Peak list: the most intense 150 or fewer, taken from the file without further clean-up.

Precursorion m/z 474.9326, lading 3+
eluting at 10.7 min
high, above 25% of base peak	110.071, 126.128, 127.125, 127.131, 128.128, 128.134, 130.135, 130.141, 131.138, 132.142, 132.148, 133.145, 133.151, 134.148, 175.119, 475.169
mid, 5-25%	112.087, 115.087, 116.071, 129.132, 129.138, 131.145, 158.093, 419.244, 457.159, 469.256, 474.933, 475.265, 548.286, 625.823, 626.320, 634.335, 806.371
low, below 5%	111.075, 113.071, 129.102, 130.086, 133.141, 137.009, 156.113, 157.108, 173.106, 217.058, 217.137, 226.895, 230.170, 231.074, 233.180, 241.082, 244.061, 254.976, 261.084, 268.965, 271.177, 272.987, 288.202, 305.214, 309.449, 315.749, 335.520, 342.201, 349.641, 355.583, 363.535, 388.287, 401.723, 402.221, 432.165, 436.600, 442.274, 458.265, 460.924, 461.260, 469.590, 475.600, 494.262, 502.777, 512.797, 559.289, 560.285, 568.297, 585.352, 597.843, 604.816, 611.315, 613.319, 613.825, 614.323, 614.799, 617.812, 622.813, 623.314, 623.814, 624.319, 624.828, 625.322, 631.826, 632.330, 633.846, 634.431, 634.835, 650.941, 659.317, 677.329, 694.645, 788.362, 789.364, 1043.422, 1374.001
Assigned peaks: y1 = 175.119, y2 = 288.202, y3 = 419.244, y4 = 548.286, y5 = 677.329, y6 = 806.371, b5++ = 502.777, b6++ = 568.297, y1-H2O = 157.108, y1-NH3 = 158.093, y2-NH3 = 271.177, y5-H2O = 659.317, y6-H2O = 788.362, b5-NH3++ = 494.262, b6-H2O++ = 559.289, p-NH3+++ = 469.256, p+++ = 474.933, R-NH3 immonium = 112.087, whole tag = 305.214, reporter = 126.128, reporter = 127.125, reporter = 127.131, reporter = 128.128, reporter = 128.134, reporter = 129.132, reporter = 129.138, reporter = 130.135, reporter = 130.141, reporter = 131.138, reporter = 131.145, reporter = 132.142, reporter = 132.148, reporter = 133.141, reporter = 133.145, reporter = 133.151, reporter = 134.148, p-NH3+++ 13C = 469.590, p+++ 13C = 475.265, p+++ 13C2 = 475.600, y6-H2O 13C = 789.364
Assignment: (tmtpro)-RREEEMIR, probability 0.99
Molecular formula: C52[13C]7H104N18[15N]2O18S | Calculated monoisotopic mass: 1421.7734 Da | Matched intensity: 63% | Bond coverage: 6 of 7 | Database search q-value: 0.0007 | Organism: Homo sapiens | Measured neutral mass: 1421.776 Da

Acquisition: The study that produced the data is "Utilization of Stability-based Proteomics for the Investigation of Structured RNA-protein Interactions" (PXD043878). The sample was taken from Homo sapiens. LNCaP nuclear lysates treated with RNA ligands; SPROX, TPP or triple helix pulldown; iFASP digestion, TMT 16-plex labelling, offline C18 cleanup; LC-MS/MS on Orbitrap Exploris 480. Recorded for this sample: strain: LNCaP; material: nuclear lysate. The proteins underwent trypsin digestion. Tandem mass spectra were obtained on Orbitrap Exploris 480 by means of HCD fragmentation.